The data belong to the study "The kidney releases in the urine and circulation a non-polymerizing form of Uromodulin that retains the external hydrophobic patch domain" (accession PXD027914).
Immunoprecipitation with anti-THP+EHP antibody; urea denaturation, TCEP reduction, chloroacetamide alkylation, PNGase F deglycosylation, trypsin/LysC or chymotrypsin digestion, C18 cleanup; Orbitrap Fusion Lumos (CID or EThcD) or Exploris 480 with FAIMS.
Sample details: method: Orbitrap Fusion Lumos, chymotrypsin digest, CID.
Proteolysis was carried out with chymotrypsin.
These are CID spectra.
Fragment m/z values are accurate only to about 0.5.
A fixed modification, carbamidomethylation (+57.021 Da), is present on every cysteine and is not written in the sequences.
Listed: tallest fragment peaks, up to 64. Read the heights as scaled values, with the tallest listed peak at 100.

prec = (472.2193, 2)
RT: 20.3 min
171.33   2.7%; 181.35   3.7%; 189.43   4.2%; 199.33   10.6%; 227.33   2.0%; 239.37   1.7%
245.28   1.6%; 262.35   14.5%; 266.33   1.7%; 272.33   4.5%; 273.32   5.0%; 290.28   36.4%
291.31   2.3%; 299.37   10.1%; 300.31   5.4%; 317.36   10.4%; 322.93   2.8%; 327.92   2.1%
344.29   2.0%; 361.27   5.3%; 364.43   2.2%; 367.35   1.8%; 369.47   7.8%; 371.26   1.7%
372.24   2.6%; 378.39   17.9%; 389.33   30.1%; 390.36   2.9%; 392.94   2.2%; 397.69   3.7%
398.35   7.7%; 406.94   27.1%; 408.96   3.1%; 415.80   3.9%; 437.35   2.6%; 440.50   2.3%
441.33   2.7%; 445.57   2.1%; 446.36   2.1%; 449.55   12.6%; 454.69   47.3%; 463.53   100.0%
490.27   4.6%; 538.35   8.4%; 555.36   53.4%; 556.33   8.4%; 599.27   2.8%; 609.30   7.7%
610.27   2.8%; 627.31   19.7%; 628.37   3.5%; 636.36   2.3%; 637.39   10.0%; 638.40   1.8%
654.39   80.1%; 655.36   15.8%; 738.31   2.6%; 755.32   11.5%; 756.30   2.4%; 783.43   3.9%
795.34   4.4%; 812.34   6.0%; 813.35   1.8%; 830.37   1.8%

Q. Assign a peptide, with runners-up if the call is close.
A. CEVTHQGL
Chance of being right: 99%

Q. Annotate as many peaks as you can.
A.
a2: 262.35
b2: 290.28
y3-18: 299.37
y3: 317.36
a3: 361.27
b6^2: 378.39
b3: 389.33
b3 isotope: 390.36
b7^2: 406.94
y4-17: 437.35
y4: 454.69
parent-18^2: 463.53
b4: 490.27
y5-17: 538.35
y5: 555.36
y5 isotope: 556.33
b5-18: 609.30
b5-18 isotope: 610.27
b5: 627.31
b5 isotope: 628.37
y6-18: 636.36
y6-17: 637.39
y6-17 isotope: 638.40
y6: 654.39
y6 isotope: 655.36
b6-17: 738.31
b6: 755.32
b6 isotope: 756.30
y7: 783.43
b7-17: 795.34
b7: 812.34
b7 isotope: 813.35

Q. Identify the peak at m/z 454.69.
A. At m/z 454.69: y4, corresponding to the last 4 residues (HQGL), charge 1+.

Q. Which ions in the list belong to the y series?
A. y3, y4, y5, y6 and y7.

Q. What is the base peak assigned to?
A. Assignment for m/z 463.53: parent-18^2, i.e. the whole peptide after loss of water.